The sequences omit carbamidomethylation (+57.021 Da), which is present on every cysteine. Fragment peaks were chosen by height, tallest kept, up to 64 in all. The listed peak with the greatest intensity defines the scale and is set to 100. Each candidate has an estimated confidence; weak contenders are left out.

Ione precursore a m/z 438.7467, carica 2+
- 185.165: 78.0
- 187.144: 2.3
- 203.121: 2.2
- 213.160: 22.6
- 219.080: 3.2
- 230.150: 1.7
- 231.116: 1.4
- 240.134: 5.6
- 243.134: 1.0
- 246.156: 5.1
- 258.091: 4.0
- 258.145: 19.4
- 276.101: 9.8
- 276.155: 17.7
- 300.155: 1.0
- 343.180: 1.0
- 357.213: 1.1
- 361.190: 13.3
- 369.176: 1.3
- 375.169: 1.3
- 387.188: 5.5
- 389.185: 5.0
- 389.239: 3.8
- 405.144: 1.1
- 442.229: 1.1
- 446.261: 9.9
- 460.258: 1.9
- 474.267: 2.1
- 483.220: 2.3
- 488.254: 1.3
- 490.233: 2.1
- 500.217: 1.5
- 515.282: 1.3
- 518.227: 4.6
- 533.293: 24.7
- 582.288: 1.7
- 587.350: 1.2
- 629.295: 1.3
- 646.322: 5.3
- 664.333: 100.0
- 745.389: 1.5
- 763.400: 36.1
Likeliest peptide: IVMSGIEK [99%]
Modified residues: none
Molecular formula: C38H69N9O12S
Calculated monoisotopic mass: 875.4786 Da
Precursor mass error: +0.2 ppm
Share of listed intensity explained: 88%
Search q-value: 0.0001
Taxon: Chaetomium thermophilum
Precursor neutral mass: 875.479 Da
Peak assignments: a2 (185.165); VM-CO internal (203.121); b2 (213.160); MS internal (219.080); VM internal (231.116); IE internal (243.134); MSG-H2O internal (258.091); y2-H2O (258.145); MSG internal (276.101); y2 (276.155); GIE internal (300.155); VMSG internal (375.169); SGIE internal (387.188); MSGI internal (389.185); y3 (389.239); y4 (446.261); a5 (460.258); b5 (488.254); y5-H2O (515.282); y5 (533.293); y6-H2O (646.322); y6 (664.333); y7-H2O (745.389); y7 (763.400)

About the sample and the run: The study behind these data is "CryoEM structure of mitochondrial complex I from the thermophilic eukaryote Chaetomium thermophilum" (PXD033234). Species of origin: Thermochaetoides thermophila. Experimental condition: material: purified mitochondrial complex I. enzyme=trypsin. Fragmentation: HCD; instrument: Orbitrap Fusion Lumos.